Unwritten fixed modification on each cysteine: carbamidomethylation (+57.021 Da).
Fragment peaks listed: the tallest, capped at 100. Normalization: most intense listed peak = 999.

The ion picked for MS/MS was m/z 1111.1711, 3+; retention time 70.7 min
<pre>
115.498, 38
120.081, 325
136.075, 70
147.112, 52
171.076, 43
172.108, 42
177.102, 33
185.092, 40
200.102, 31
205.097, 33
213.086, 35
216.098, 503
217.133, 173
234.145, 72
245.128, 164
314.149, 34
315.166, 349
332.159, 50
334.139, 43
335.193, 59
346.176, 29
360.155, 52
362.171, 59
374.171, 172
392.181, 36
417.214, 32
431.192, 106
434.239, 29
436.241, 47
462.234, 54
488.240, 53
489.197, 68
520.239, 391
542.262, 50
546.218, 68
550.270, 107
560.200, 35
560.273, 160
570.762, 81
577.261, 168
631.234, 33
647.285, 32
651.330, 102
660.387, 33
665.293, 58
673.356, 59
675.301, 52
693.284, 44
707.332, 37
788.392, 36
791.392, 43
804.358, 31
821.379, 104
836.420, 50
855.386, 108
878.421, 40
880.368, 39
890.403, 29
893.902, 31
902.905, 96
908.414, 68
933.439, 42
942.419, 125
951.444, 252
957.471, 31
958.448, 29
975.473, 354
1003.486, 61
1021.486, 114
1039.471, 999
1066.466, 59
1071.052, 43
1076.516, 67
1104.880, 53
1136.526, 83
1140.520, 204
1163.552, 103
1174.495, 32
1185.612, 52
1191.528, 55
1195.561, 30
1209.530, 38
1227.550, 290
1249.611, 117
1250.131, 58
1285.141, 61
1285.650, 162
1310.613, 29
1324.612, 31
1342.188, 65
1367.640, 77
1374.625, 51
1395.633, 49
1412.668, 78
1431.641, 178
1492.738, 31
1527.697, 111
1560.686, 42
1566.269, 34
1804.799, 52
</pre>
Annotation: y1 147.112; y2 234.145; y3 335.193; y4 436.241; y6 651.330; y8 855.386; y9 942.419; y10 1039.471; y10^2 520.239; y11 1140.520; y11^2 570.762; y12 1227.550; y13 1374.625; y14 1431.641; y15 1560.686; y17 1804.799; y17^2 902.905; b2 216.098; b3 315.166; b4 462.234; b5 577.261; b7 821.379; b8 908.414; b10 1136.526; b11 1249.611; b12 1412.668; b13 1527.697; y8-CH4SO 791.392; y9-CH4SO 878.421; y10-CH4SO 975.473; y10-CH4SO^2 488.240; y11-CH4SO 1076.516; y12-CH4SO 1163.552; y12-H2O 1209.530; y13-CH4SO 1310.613; y14-CH4SO 1367.640; y17-H2O^2 893.902; b7-NH3 804.358; b8-H2O 890.403; b9-H2O 1003.486; b12-NH3 1395.633; a4 434.239; int GF-CO 177.102; int PS 185.092; int GF 205.097; int DP 213.086; int PF-CO 217.133; int PF 245.128; int PFS-H2O 314.149; int PFS 332.159; int FEG 334.139; int FDP 360.155; int VFD 362.171; int PFE 374.171; int DLY 392.181; int PFEG 431.192; int DPFE 489.197; int PFSLD 560.273; int PFEGFS 665.293; int PFSLDL 673.356; imm. F 120.081; imm. Y 136.075
Best candidate: TNVFDPFSLDLYDPFEGFSTPSGM(ox)TNTTSK
ID confidence: 99%
Could also be: nothing close
Molecular formula: C149H215N33O52S | Calculated mass: 3330.4915 Da | Mass error: +0.0 ppm | Explained intensity: 78% | Cleavages seen: 23 of 29 | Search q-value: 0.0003 | Measured neutral mass: 3330.491 Da

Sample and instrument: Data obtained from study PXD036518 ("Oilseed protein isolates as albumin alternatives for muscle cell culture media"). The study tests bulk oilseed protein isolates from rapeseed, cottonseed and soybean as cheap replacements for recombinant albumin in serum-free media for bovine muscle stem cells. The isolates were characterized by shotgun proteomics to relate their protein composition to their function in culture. Sample conditions: organism: Brassica napus; material: rapeseed protein isolate; extract: alkaline extraction, acid precipitation, soluble at pH 7.2, ultrafiltration 3 kDa. The enzyme used for digestion was trypsin. Setup: Orbitrap Exploris 480, HCD.